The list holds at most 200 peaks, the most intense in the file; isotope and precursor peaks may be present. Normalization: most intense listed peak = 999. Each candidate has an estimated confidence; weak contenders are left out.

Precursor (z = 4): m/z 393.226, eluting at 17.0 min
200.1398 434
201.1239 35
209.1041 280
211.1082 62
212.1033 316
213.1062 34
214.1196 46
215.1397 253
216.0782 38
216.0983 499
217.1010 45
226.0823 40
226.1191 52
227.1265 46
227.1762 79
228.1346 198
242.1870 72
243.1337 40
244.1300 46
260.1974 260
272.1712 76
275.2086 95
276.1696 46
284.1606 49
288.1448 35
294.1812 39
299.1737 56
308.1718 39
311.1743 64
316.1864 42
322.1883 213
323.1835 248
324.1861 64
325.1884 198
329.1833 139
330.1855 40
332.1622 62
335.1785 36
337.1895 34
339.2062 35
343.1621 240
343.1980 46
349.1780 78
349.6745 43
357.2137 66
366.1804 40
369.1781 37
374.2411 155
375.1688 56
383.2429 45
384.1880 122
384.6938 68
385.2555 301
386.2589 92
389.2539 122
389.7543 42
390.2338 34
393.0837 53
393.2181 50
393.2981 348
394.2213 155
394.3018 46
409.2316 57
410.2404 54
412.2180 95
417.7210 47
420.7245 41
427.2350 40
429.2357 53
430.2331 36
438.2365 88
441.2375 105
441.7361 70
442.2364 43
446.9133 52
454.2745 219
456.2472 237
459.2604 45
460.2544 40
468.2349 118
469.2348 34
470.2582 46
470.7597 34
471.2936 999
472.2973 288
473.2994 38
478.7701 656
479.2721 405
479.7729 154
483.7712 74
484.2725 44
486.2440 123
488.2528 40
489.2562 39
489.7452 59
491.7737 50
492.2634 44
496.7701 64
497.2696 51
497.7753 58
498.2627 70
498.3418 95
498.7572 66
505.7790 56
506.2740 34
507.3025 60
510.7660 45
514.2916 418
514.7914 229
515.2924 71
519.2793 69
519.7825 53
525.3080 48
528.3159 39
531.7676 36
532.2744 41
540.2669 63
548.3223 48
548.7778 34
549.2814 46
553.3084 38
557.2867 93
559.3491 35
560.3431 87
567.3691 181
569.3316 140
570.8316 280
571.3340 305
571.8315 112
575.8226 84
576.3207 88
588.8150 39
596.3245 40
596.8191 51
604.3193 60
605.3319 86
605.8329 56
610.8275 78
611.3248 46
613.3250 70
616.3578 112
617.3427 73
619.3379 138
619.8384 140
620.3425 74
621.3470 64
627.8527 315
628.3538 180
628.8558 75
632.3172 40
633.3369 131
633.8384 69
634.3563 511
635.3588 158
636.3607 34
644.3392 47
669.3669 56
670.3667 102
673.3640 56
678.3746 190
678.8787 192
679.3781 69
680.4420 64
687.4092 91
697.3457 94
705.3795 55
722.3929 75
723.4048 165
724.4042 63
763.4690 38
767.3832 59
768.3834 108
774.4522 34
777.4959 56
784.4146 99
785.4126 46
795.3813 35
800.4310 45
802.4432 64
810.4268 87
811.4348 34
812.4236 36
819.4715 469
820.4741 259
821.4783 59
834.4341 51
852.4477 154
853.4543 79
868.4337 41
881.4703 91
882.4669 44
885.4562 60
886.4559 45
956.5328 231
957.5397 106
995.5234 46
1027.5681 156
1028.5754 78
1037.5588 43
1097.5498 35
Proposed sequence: TITNLAHK(+57.02)YPNLK 90%
Monoisotopic mass: 1568.8675 Da
Matched intensity: 47%
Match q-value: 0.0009
Neutral mass: 1568.875 Da
Assignments: y4 471.2936; y7^2 478.7701; y5 634.3563; y6 819.4715; y8^2 514.2916; y7^2 M+1 479.2721; y10^2 627.8527; y9^2 M+1 571.3340; y4 M+1 472.2973; y9^2 570.8316; y2 260.1974; y6 M+1 820.4741; b2 215.1397; y7 956.5328; y8^2 M+1 514.7914; LAH internal 322.1883; PNL internal 325.1884; y11^2 M+1 678.8787; y11^2 678.3746; y10^2 M+1 628.3538; y5 M+1 635.3588; y8 1027.5681; AHK(+57.02) internal 394.2213; y3 374.2411; y7^2 M+2 479.7729; y10-NH3^2 M+1 619.8384; ITN internal 329.1833; y10-NH3^2 619.3379; HK(+57.02)Y internal 486.2440; y9^2 M+2 571.8315; y7 M+1 957.5397; b4-H2O 412.2180; AHK(+57.02)Y internal 557.2867; y8 M+1 1028.5754; y10^2 M+2 628.8558; y10-NH3^2 M+2 620.3425; y2-H2O 242.1870; y8^2 M+2 515.2924; y11^2 M+2 679.3781; y3-NH3 357.2137; ITN-H2O internal 311.1743; y6-NH3 802.4432; LAHK(+57.02) internal 507.3025; y6 M+2 821.4783; NLA internal 299.1737; y8-NH3^2 505.7790; y11-H2O^2 669.3669; YPN internal 375.1688; y6^2 410.2404; b5-H2O 525.3080; y8^3 343.1980; y7-NH3^2 470.2582; b3 316.1864; YPNL internal 488.2528; b8-NH3^2 460.2544; ITN internal M+1 330.1855; y4 M+2 473.2994; b4 430.2331; y5 M+2 636.3607; y7-NH3^2 M+1 470.7597

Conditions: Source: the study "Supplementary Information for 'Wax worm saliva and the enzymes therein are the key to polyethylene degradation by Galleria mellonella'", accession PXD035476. Material from Galleria mellonella was analysed. Recorded for this sample: material: saliva; time: larva; medium: beeswax. Protease used: trypsin. Instrument for these spectra: Q Exactive HF.